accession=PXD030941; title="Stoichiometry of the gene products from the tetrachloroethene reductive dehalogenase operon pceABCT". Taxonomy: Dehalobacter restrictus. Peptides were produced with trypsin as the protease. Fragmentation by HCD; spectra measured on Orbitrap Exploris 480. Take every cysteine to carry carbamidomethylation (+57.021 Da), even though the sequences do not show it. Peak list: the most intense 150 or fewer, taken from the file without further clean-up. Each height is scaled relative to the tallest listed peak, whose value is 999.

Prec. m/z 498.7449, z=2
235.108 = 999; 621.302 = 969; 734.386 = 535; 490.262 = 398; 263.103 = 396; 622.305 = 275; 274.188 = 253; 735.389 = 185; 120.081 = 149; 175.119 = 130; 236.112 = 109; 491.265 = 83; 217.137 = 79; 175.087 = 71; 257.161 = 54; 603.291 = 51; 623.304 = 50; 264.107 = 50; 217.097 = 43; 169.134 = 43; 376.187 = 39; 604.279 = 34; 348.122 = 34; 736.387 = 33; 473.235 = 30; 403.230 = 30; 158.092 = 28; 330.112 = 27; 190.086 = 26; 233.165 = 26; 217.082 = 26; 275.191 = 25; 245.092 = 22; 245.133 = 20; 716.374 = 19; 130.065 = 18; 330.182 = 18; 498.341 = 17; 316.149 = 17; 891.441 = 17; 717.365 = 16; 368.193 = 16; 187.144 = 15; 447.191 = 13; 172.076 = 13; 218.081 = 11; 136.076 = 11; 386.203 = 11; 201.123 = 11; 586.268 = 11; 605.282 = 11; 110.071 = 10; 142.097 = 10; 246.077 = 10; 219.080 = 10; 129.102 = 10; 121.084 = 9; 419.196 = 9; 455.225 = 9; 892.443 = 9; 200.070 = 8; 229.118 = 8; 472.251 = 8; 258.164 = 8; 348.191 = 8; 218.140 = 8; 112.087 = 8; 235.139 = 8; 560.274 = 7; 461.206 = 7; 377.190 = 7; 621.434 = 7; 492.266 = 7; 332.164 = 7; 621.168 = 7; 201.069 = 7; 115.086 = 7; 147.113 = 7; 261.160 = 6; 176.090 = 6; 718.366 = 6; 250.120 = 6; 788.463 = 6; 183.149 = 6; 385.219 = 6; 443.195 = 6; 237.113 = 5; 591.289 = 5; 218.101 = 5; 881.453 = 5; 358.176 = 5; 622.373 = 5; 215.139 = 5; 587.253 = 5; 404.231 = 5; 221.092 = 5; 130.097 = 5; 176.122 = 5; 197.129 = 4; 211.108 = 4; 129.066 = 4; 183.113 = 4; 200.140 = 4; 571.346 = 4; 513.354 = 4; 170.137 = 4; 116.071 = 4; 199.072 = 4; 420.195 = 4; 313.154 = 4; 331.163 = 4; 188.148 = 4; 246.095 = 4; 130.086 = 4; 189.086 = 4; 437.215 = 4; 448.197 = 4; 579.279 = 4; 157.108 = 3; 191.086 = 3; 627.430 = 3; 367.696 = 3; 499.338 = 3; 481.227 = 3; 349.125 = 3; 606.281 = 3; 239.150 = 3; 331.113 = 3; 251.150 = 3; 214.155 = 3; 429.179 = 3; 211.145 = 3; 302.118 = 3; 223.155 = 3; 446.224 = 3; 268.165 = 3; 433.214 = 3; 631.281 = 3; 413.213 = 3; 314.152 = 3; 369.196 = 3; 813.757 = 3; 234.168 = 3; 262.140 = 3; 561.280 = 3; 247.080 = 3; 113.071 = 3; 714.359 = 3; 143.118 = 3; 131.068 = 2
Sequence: DFIMSEVR
Assignment confidence: 99%
Modified residues: none; Error: +0.6 ppm; Bonds covered: 7 of 7; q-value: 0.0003; Source protein: Pyruvate:ferredoxin oxidoreductase (nifJ, A0A857DFJ8); Residues: 1132-1139; Organism: Dehalobacter restrictus; Neutral mass: 995.475 Da; Residues whose order the peaks leave open: none
Assignments:
ion	m/z
immonium R-NH3	112.09
immonium F	120.08
immonium F isotope	121.08
y1-H2O	157.11
y1-NH3	158.09
y1	175.12
y1 isotope	176.12
int. SE-CO	189.09
int. MS-CO	191.09
int. SE-H2O	199.07
int. MS-H2O	201.07
int. EV-CO	201.12
int. EV-H2O	211.11
int. SE	217.08
int. IM-CO	217.14
int. IM-CO isotope	218.14
int. MS	219.08
int. EV	229.12
int. FI-CO	233.17
int. FI-CO isotope	234.17
a2	235.11
a2 isotope	236.11
a2 2nd isotope	237.11
b2-H2O	245.09
int. IM	245.13
b2-H2O isotope	246.10
y2-NH3	257.16
y2-NH3 isotope	258.16
int. FI	261.16
b2	263.10
b2 isotope	264.11
y2	274.19
y2 isotope	275.19
int. IMS-H2O	314.15
int. SEV	316.15
int. MSE-H2O	330.11
int. MSE-H2O isotope	331.11
int. IMS	332.16
int. MSE	348.12
a3	348.19
int. MSE isotope	349.13
b3-H2O	358.18
y6(2+)	367.70
b3	376.19
b3 isotope	377.19
y3-H2O	385.22
y3-NH3	386.20
y3	403.23
y3 isotope	404.23
int. MSEV	447.19
int. MSEV isotope	448.20
int. IMSE	461.21
y4-H2O	472.25
y4-NH3	473.24
y4	490.26
y4 isotope	491.27
y4 2nd isotope	492.27
y5-H2O	603.29
y5-NH3	604.28
y5-NH3 isotope	605.28
y5-NH3 2nd isotope	606.28
y5	621.30
y5 isotope	622.31
y5 2nd isotope	623.30
y6-H2O	716.37
y6-NH3	717.37
y6-NH3 isotope	718.37
y6	734.39
y6 isotope	735.39
y6 2nd isotope	736.39
y7	881.45